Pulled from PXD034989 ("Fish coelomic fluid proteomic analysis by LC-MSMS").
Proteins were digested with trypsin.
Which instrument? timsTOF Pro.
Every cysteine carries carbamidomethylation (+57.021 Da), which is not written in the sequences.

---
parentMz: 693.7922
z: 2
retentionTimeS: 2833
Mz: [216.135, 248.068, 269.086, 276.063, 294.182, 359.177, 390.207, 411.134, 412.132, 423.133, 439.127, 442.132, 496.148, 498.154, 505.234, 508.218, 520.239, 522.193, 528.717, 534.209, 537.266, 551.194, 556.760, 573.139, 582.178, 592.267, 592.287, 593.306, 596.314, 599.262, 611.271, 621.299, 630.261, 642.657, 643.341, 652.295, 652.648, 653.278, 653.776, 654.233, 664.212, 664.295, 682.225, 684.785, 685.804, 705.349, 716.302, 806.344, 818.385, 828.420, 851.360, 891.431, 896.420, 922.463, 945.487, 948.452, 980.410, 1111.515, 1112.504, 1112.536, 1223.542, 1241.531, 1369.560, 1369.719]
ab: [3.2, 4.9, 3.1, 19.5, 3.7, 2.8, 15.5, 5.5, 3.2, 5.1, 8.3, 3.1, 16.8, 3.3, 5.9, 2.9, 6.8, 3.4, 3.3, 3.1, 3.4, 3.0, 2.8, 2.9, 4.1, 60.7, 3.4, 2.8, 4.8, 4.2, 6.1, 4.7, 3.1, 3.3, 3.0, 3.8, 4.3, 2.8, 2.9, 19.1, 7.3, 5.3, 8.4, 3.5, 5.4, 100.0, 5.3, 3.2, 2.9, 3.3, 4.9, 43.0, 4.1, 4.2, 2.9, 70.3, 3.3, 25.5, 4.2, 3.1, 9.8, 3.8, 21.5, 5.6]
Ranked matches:
#1 CDYGWLSDGSAR (high)
Calculated mass: 1385.5670 Da; Precursor error: +2.0 ppm; Share of listed intensity explained: 67%; Bond coverage: 7 of 11; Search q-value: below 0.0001; Precursor neutral mass: 1385.570 Da; Order not shown by the fragments: C1-D2, G9-R12
Ions assigned:
y4 390.207
y5 505.234
y6 592.267
y7 705.349
y8 891.431
y9 948.452
y10 1111.515
b2 276.063
b3 439.127
b4 496.148
b5 682.225
b5-18 664.212
a2 248.068
a3 411.134
a5 654.233
parent-18(2+) 684.785
DYGW internal 522.193